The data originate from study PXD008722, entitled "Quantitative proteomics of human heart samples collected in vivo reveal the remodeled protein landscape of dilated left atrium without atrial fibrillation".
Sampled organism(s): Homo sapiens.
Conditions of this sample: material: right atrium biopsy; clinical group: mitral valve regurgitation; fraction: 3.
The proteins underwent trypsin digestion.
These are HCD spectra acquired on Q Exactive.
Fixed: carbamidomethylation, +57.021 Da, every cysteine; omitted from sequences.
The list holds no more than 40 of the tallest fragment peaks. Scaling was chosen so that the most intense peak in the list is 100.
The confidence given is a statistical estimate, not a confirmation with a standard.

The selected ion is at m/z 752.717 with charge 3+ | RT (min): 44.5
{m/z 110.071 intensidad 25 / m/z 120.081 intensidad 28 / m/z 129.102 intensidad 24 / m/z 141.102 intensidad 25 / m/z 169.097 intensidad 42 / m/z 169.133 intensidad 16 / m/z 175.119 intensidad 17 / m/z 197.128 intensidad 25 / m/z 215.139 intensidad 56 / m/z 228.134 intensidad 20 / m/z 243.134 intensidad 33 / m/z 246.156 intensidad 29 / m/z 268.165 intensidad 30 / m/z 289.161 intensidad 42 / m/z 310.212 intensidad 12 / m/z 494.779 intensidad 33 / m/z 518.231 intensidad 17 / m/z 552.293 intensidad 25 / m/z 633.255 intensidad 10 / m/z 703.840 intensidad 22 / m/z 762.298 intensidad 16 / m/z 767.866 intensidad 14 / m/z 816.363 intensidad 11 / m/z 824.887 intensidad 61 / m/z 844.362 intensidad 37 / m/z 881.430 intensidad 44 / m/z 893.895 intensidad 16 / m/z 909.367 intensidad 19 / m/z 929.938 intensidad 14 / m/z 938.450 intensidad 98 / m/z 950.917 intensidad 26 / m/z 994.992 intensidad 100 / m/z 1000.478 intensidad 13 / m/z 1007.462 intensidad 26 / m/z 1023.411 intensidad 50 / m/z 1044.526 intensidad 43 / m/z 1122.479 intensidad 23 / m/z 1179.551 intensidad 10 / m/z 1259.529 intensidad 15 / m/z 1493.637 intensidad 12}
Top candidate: APVLNLNQGMDN(deam)GRSTLVEAR 0.98
Mods: deamidation on N12
Formula: C93H158N30O33S
Explained intensity: 62%
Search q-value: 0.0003
Protein match: Starch-binding domain-containing protein 1 (STBD1, O95210)
Species: Homo sapiens
Precursor neutral mass: 2255.129 Da
Stretches of unproven order: A1-P2, G9-D11, G13-E19
Fragment assignments: 994.992 = y18^2, 938.450 = y17^2, 824.887 = y15^2, 215.139 = int(TL), 881.430 = y16^2, 1044.526 = y19^2, 169.097 = b2, 494.779 = y9^2, 268.165 = b3, 246.156 = y2, 552.293 = y10^2, 197.128 = int(PV), 141.102 = a2, 703.840 = y13^2, 228.134 = int(LN), 175.119 = y1, 169.133 = int(PV-CO), 929.938 = y17-NH3^2, 767.866 = y14^2, 310.212 = int(PVL)